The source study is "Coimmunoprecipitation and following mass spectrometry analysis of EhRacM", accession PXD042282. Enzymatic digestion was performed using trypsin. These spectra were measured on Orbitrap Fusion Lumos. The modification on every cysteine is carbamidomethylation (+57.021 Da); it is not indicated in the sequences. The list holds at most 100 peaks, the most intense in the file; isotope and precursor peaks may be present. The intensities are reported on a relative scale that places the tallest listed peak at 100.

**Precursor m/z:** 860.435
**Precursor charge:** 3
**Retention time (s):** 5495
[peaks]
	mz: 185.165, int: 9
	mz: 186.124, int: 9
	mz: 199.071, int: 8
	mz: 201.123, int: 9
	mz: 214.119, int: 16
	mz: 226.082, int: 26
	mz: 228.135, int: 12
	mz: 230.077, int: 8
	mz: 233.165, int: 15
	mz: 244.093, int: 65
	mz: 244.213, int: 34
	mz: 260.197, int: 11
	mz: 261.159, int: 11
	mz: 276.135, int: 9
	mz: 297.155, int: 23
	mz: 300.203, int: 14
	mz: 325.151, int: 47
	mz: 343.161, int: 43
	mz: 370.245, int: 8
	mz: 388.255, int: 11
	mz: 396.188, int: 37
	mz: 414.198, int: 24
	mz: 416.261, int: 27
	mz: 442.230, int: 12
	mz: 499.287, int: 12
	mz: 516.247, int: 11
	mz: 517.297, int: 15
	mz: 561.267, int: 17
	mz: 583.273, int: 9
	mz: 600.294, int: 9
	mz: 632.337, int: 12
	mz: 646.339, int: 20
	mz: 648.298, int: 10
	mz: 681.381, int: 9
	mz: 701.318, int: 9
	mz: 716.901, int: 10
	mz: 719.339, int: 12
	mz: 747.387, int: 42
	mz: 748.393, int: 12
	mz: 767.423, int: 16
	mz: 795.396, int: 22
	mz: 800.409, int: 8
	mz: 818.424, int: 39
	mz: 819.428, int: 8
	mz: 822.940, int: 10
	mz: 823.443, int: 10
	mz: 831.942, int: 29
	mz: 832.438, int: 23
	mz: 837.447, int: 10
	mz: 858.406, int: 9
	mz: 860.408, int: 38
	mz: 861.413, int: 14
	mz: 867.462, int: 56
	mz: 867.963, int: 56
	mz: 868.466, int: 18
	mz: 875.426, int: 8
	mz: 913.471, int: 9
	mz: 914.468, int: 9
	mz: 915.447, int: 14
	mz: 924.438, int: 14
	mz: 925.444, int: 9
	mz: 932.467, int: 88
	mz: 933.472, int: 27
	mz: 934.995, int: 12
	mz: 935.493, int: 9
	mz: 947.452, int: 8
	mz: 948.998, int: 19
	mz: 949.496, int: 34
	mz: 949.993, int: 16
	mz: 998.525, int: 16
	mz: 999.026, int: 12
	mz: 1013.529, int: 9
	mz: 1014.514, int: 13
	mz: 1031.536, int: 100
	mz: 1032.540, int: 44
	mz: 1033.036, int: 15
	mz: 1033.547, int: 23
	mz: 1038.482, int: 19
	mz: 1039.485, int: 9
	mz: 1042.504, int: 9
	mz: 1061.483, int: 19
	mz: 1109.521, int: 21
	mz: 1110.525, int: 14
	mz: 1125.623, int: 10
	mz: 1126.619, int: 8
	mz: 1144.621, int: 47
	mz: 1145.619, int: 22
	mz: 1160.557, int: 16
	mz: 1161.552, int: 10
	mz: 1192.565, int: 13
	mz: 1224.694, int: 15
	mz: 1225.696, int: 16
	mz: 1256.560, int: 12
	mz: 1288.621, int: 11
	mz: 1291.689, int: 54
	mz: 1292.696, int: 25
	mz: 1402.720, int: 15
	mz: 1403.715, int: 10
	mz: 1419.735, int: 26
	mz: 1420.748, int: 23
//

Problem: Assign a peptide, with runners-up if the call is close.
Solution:
  ENVAFSALDNVQFIVNATEEQLK | 0.99

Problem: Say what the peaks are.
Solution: 1031.54 y9; 932.47 y8; 244.09 b2; 1291.69 y11; 1144.62 y10; 325.15 b3-H2O; 1032.54 y9 13C; 343.16 b3; 747.39 y6; 818.42 y7; 396.19 b4-H2O; 933.47 y8 13C; 226.08 b2-H2O; 1419.74 y12; 1292.70 y11 13C; 414.20 b4; 1033.55 y9 13C2; 1420.75 y12 13C; 1145.62 y10 13C; 646.34 y5; 1061.48 b10; 561.27 b5; 214.12 NV internal; 1160.56 b11; 517.30 y4; 1402.72 y12-NH3; 233.17 FI-CO internal; 915.45 y8-NH3; 1014.51 y9-NH3; 719.34 b7; 748.39 y6 13C; 228.14 VQ internal; 499.29 y4-H2O; 442.23 LDNV internal; 1288.62 b12; 261.16 FI internal; 388.26 y3; 260.20 y2; 648.30 b6; 1403.72 y12-NH3 13C; 1161.55 b11 13C; 701.32 b7-H2O; 276.14 QF internal; 186.12 NV-CO internal; 1013.53 y9-H2O; 370.25 y3-H2O; 800.41 y7-H2O; 230.08 DN internal; 947.45 b9; 819.43 y7 13C
Likely interfering peptide: RAIADTGLDVLVHATEAYVSVM[Oxidation]ANEYTDGLAR (4+, m/z 860.18): 416.26 y4; 632.34 y6; 795.40 y7; 913.47 b9; 924.44 y8; 1038.48 y9; 1109.52 y10; 1125.62 b11; 1224.69 b12; 1256.56 y11